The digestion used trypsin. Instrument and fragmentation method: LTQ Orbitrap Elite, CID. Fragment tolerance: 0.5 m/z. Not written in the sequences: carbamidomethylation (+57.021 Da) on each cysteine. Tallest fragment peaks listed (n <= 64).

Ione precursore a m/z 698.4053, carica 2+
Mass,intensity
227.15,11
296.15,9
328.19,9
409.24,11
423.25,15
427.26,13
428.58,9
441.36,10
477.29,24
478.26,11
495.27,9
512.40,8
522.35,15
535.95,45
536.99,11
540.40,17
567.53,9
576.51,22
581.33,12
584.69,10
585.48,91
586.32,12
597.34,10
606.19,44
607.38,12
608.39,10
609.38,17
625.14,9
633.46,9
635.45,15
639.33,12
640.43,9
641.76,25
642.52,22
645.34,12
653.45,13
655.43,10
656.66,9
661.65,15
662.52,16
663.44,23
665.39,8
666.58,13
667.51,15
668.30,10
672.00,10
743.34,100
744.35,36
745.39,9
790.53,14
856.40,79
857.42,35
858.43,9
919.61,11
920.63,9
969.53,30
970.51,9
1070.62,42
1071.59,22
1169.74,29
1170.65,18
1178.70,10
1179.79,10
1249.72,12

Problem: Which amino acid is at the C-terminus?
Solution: That is lysine (K).

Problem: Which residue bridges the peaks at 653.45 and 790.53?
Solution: Between the peaks lies a gap of 137.08, matching histidine (H), for which the residue mass is 137.06.

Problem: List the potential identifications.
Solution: ILVTLLHEMQAK - 99%

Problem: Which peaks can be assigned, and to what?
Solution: y6 at 743.34; y10²⁺ at 585.48; y7 at 856.40; y9²⁺ at 535.95; y5 at 606.19; y9 at 1070.62; y6+i at 744.35; y7+i at 857.42; y8 at 969.53; y10 at 1169.74; y4 at 477.29; y9+i at 1071.59; y10+i at 1170.65; b5 at 540.40; b5-H2O at 522.35; b6-H2O at 635.45; b7 at 790.53; b6 at 653.45; b4 at 427.26; b11 at 1249.72; y5+i at 607.38; b4-H2O at 409.24; b2 at 227.15; b8 at 919.61; b10 at 1178.70; y8+i at 970.51; y3-H2O at 328.19; a5 at 512.40

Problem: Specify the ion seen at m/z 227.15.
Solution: m/z 227.15 is labelled b2, which refers to the first 2 residues (IL), charge 1+.